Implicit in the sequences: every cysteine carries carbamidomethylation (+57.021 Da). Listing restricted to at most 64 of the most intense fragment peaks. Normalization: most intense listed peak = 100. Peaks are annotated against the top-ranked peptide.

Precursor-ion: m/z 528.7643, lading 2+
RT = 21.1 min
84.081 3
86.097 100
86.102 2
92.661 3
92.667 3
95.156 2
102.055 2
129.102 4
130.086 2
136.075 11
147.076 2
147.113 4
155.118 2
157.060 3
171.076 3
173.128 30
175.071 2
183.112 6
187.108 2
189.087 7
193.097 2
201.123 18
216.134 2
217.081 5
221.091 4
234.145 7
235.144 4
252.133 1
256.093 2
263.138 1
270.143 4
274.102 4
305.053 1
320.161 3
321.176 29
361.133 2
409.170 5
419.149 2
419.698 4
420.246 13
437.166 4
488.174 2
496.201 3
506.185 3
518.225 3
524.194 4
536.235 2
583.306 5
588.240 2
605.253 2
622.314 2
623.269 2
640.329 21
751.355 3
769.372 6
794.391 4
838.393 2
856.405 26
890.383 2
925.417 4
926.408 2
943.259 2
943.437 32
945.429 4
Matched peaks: y1 +K at 147.113, y2 +S at 234.145, y3 +S at 321.176, y4 +V at 420.246, y5 +Y at 583.306, y6 +G at 640.329, y7 +E at 769.372, y8 +S at 856.405, y9 +S at 943.437, b2 +IS at 201.123, y1-H2O at 129.102, y1-NH3 at 130.086, y2-H2O at 216.134, y6-H2O at 622.314, y7-H2O at 751.355, y8-H2O at 838.393, y8-H2O²⁺ at 419.698, y9-H2O at 925.417, y9-NH3 at 926.408, b2-H2O at 183.112, b3-H2O at 270.143, a2 at 173.128, int(SS-CO) at 147.076, int(SS-H2O) at 157.060, int(SS) at 175.071, int(VS) at 187.108, int(SE-CO) at 189.087, int(GY-CO) at 193.097, int(SE) at 217.081, int(GY) at 221.091, int(YV-CO) at 235.144, int(SEG-H2O) at 256.093, int(YV) at 263.138, int(SEG) at 274.102, int(GYV) at 320.161, int(SSEG) at 361.133, int(SEGY) at 437.166, imm. K-NH3 at 84.081, imm. L/I at 86.097, imm. E at 102.055, imm. Y at 136.075
Rank 1: ISSEGYVSSK
Confidence: 99%
Other possibilities: none
Modified residues: none | Monoisotopic mass: 1055.5135 Da | Bonds covered: 9 of 9 | Termini: one end was not made by the enzyme | Residues the ladder does not order: none

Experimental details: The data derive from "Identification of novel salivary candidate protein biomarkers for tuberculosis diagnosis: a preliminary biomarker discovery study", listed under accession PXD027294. Material from Homo sapiens was analysed. Proteins were subjected to digestion with trypsin. MS instrument: Q Exactive | fragmentation: HCD.